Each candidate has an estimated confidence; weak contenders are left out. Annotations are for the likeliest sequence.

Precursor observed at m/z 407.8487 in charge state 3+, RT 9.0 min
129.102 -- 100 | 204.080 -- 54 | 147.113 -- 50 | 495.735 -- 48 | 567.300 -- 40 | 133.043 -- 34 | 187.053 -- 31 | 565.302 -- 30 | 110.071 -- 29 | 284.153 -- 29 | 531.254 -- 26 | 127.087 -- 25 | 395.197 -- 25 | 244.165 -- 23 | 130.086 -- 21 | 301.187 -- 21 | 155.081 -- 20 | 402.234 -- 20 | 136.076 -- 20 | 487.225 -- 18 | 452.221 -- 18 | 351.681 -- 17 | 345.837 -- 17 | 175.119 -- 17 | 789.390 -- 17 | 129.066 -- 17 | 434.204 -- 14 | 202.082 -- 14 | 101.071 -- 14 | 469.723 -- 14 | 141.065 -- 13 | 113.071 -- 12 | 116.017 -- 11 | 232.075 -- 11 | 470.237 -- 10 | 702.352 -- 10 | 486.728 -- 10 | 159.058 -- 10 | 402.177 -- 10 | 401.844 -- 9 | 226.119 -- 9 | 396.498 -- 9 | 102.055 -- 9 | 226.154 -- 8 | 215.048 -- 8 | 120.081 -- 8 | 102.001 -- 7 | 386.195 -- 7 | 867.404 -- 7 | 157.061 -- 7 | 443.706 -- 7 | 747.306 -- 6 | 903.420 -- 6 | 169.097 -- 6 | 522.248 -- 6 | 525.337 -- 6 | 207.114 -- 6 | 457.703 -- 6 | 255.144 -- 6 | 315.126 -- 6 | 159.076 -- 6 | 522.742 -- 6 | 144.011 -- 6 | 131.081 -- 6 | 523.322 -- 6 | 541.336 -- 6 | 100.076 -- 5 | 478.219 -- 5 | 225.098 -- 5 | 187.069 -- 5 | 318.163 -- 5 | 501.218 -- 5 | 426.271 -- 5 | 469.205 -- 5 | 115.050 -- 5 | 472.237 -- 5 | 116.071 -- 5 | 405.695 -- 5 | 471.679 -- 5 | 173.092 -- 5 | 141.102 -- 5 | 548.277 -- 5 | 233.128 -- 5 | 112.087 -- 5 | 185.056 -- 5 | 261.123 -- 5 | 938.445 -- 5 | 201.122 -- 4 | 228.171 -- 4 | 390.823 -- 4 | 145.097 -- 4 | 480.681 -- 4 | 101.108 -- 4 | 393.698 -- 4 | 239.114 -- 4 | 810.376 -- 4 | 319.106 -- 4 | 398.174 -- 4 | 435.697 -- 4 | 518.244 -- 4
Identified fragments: immonium K 101.108 | immonium H 110.071 | int. GP-CO 127.087 | y1-H2O 129.102 | y1-NH3 130.086 | int. AS-CO 131.081 | a1 133.043 | immonium Y 136.076 | int. AS-H2O 141.065 | y1 147.113 | int. GP 155.081 | int. AS 159.076 | int. SN 202.082 | a2 204.080 | int. SH 225.098 | y2-H2O 226.154 | b2 232.075 | y2 244.165 | y3 301.187 | b3 319.106 | y6^2 351.681 | y7-H2O^2 386.195 | y7^2 395.197 | precursor-H2O^3 401.844 | precursor-NH3^3 402.177 | y4 402.234 | y8-NH3^2 443.706 | y8^2 452.221 | b9-H2O^2 480.681 | y9-H2O^2 486.728 | y9-NH3^2 487.225 | y9^2 495.735 | y10-H2O^2 522.248 | y10-NH3^2 522.742 | y10^2 531.254 | y5 565.302 | y6 702.352 | y7 789.390
Peptide: C(+57.02)ASNSHYTGPK
Conf.: 99%
Could also be: none
Monoisotopic mass: 1220.5244 Da; Mass error: -0.1 ppm; Share of listed intensity explained: 60%; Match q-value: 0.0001; Protein: Photosystem I reaction center subunit N, chloroplastic (AXG93_2779s1190, A0A176W4N1); Protein positions: 155-165; Taxon: Marchantia polymorpha

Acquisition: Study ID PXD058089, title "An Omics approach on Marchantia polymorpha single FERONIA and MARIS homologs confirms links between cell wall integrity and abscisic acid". The sample under study is from Marchantia polymorpha. Experimental condition: run type: fraction series; material: thallus with rhizoids; pooled conditions: Tak-1, Tak-2, Mpfer-1, Mpmri-1; extract: strong cation exchange fractionation; fraction: SCX fraction 7. Digestion enzyme: trypsin. Mass spectrometer: Q Exactive Plus. Fragmentation method: HCD.